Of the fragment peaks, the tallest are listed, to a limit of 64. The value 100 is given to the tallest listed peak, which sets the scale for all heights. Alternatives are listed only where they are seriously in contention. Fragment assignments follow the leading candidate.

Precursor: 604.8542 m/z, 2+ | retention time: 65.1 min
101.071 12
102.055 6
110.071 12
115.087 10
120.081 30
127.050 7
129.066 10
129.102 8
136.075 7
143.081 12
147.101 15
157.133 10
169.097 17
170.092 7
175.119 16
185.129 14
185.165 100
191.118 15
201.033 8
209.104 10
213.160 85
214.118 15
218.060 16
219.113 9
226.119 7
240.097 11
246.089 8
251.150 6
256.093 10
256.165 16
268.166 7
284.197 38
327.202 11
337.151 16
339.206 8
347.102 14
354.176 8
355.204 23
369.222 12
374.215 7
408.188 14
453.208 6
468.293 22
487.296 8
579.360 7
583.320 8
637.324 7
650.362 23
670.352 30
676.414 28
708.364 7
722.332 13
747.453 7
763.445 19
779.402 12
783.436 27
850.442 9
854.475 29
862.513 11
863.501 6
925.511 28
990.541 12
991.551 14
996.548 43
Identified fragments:
Imm-H 110.071
int. AA-CO 115.087
y1-H2O 129.102
int. AA 143.081
int. LA-CO 157.133
int. LA 185.129
a2 185.165
int. HA 209.104
b2 213.160
int. AAA 214.118
int. LH 251.150
int. LAA 256.165
b3 284.197
int. LAAA 327.202
int. SDLH 453.208
y4 468.293
y5 583.320
y6 670.352
y7 783.436
y8 854.475
y9 925.511
b10 991.551
y10 996.548
Likeliest peptide: VLAAALSDLHAK
Posterior probability: 0.99
Chemical formula: C54H93N15O16; Calculated mass: 1207.6925 Da; Precursor error: +1.1 ppm; Bonds covered: 8 of 11; Stretches of unproven order: V1-L2, L9-H10, A11-K12
Likely also present: GC(+57.02)EVLYIAQR [z=2] - y1 175.119, b2 218.060, b3 347.102, y3 374.215, y4 487.296, y5 650.362, y6 763.445, y7 862.513

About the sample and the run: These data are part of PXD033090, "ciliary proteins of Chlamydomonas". The biological material was derived from Chlamydomonas reinhardtii. Experimental condition: strain: 21gr (CC-1690, mt+); genotype: wild type; material: cilia. Digestion protease: trypsin. The instrument in this experiment was Q Exactive HF; ions were fragmented by HCD.